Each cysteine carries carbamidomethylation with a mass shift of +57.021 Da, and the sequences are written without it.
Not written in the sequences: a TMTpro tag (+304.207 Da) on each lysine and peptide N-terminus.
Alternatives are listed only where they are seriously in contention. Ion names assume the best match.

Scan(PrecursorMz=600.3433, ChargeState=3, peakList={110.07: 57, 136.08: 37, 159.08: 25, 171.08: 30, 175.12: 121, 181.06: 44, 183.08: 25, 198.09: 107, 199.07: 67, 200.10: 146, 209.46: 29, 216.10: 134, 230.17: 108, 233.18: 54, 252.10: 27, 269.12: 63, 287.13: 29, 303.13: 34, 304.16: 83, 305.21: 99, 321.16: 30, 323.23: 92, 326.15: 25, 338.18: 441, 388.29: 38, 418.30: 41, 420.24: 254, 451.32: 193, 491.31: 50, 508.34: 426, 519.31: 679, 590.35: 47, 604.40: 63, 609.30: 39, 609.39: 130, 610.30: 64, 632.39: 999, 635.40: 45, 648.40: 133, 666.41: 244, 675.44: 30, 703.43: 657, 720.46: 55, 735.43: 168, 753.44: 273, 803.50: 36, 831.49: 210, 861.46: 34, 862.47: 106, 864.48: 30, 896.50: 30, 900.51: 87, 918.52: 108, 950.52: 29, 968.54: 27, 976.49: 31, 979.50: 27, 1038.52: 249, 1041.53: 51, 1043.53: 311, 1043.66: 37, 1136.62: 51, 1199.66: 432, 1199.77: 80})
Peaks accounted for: [(451.32, "y1+ +K"), (508.34, "y2+ +G"), (609.39, "y3+ +T"), (666.41, "y4+ +G"), (753.44, "y5+ +S"), (968.54, "y7+ +SQ"), (420.24, "b1+ +D"), (519.31, "b2+ +V"), (632.39, "b3+ +I"), (703.43, "b4+ +A"), (831.49, "b5+ +Q"), (918.52, "b6+ +S"), (648.40, "y4-H2O+"), (735.43, "y5-H2O+"), (864.48, "y6-NH3+"), (950.52, "y7-H2O+"), (900.51, "b6-H2O+"), (491.31, "a2+"), (604.40, "a3+"), (675.44, "a4+"), (803.50, "a5+"), (159.08, "int. GT"), (198.09, "int. QS-H2O"), (200.10, "int. AQ"), (216.10, "int. QS"), (269.12, "int. AQS-H2O"), (287.13, "int. AQS"), (303.13, "int. SQS"), (305.21, "tag ion")]
Putative peptide: DVIAQSQSGTGK
Reliability: near certain, 99%
Formula: C64[13C]14H133N17[15N]4O26
Calculated mass: 1798.0082 Da
Share of listed intensity explained: 64%
Bonds covered: 11 of 11
From protein: RNA helicase (EIF4A3, A0A9F2QZJ6)

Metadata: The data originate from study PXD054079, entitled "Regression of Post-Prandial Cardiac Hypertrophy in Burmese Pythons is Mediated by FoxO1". The biological material was derived from Python bivittatus. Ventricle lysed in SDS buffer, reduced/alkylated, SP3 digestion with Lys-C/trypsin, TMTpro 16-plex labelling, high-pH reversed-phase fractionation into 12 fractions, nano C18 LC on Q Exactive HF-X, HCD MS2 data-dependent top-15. Conditions of this sample: material: heart ventricle tissue; mixed: pooled feeding timepoints (TMT multiplex). The peptides result from digestion with trypsin. MS/MS acquired on Q Exactive HF-X. Where isotope peaks gave a fragment's charge, it was converted to its singly charged m/z.